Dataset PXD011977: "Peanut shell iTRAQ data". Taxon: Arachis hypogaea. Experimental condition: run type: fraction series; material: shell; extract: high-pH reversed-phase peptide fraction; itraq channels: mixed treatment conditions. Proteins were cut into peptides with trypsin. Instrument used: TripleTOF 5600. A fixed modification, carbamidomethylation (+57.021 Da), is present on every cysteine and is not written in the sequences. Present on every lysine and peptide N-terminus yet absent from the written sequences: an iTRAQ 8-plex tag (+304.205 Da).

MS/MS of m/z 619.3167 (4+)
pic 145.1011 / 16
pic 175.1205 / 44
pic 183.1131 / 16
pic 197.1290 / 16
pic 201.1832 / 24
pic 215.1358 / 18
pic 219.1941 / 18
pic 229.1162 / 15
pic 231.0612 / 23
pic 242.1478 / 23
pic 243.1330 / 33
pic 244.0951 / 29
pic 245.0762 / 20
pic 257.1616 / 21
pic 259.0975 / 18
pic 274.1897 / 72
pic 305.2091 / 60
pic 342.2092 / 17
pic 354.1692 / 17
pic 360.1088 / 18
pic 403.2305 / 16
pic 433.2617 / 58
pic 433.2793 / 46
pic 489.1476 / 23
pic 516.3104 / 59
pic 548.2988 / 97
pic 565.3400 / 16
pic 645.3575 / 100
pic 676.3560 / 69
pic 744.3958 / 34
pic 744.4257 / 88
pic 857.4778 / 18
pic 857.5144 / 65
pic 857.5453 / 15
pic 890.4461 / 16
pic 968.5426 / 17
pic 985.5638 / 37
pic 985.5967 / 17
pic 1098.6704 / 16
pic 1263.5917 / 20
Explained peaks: 175.1205 = y1, 231.0612 = int. DD, 242.1478 = int. LQ, 243.1330 = int. EL, 244.0951 = int. DQ, 245.0762 = int. DE, 257.1616 = y2-NH3, 274.1897 = y2, 403.2305 = y3, 433.2793 = b1, 489.1476 = int. DDEE, 516.3104 = y4, 548.2988 = b2, 645.3575 = y5, 676.3560 = b3, 744.4257 = y6, 857.5144 = y7, 890.4461 = b5, 968.5426 = y8-NH3, 985.5638 = y8, 1098.6704 = y9
Candidates, best first:
  QDQVDDEELLQLVELEVR | firm, 99%
Chemical formula: C99[13C]7H176N27[15N]O39 | Calculated monoisotopic mass: 2473.2855 Da | Error: -19.3 ppm | Explained intensity: 68% | Bond coverage: 13 of 17 | Observed mass: 2473.238 Da